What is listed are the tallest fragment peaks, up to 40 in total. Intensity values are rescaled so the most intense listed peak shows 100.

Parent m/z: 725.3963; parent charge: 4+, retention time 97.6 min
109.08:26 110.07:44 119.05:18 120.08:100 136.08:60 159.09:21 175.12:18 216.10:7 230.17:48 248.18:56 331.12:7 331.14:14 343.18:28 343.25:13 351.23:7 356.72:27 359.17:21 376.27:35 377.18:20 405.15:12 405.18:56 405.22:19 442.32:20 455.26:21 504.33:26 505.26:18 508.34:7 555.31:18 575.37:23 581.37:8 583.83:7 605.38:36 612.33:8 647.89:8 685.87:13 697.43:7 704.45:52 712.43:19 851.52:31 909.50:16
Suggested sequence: [+229.1629]-LVYVFSQDFTVFGGSLS[-18.0106]GAHAQK[+229.1629]
Estimated confidence: fairly high, 85%
Formula: C130[13C]8H206N30[15N]2O36 | Calculated monoisotopic mass: 2897.5482 Da | Precursor error: +2.7 ppm | Matched intensity: 63% | Observed mass: 2897.556 Da
Fragment assignments:
mz,ion
376.27,y_1
504.33,y_2
575.37,y_3
712.43,y_4
356.72,y_4^2
909.50,y_7
455.26,y_7^2
555.31,y_9^2
583.83,y_10^2
612.33,y_11^2
685.87,y_12^2
343.25,b_1
442.32,b_2
605.38,b_3
704.45,b_4
851.52,b_5
216.10,internal SQ
331.12,internal SQD
110.07,Imm-H
120.08,Imm-F
136.08,Imm-Y
230.17,whole tag

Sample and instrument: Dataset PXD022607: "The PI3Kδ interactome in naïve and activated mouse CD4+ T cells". The sample analysed here came from Mus musculus. Sample conditions: material: CD4+ T cell blasts; extract: streptavidin affinity purification; mixed: p110δ-AviTag vs control pull-down, unstimulated vs TCR-stimulated. Peptides were produced with trypsin as the protease. Instrument: Q Exactive Plus (fragmentation by HCD).